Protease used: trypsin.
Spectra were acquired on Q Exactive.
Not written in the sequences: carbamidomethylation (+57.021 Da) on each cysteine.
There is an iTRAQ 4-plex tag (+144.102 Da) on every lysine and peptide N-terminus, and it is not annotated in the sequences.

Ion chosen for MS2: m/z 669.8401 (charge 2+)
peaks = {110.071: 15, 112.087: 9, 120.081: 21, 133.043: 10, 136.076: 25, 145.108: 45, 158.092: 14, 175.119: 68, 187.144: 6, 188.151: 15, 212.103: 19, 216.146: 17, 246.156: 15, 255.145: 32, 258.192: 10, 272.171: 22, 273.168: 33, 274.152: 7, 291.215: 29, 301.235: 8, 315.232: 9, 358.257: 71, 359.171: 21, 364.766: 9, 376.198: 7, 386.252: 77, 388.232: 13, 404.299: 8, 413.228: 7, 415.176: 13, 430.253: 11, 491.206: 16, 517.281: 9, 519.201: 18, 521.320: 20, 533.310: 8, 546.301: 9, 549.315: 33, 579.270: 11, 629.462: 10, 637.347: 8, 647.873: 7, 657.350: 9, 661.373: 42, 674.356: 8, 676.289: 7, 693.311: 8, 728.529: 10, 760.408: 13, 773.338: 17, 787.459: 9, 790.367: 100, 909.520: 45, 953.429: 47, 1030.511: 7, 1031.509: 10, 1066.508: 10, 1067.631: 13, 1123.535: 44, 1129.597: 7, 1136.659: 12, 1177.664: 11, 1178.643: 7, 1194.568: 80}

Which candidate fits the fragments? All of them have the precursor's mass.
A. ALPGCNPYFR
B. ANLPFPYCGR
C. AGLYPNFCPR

C.

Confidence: very strong
Ions assigned: {"112.087": "R-NH3 immonium", "120.081": "F immonium", "133.043": "C(cam) immonium", "136.076": "Y immonium", "145.108": "intact tag", "158.092": "y1-NH3", "175.119": "y1", "188.151": "a1", "212.103": "int PN", "216.146": "b1", "255.145": "y2-NH3", "272.171": "y2", "273.168": "b2", "358.257": "a3", "359.171": "int PNF", "386.252": "b3", "415.176": "y3-NH3", "519.201": "int PNFC", "521.320": "a4", "549.315": "b4", "579.270": "y4", "676.289": "y5-NH3", "693.311": "y5", "760.408": "b6", "773.338": "y6-NH3", "790.367": "y6", "953.429": "y7", "1066.508": "y8", "1123.535": "y9"}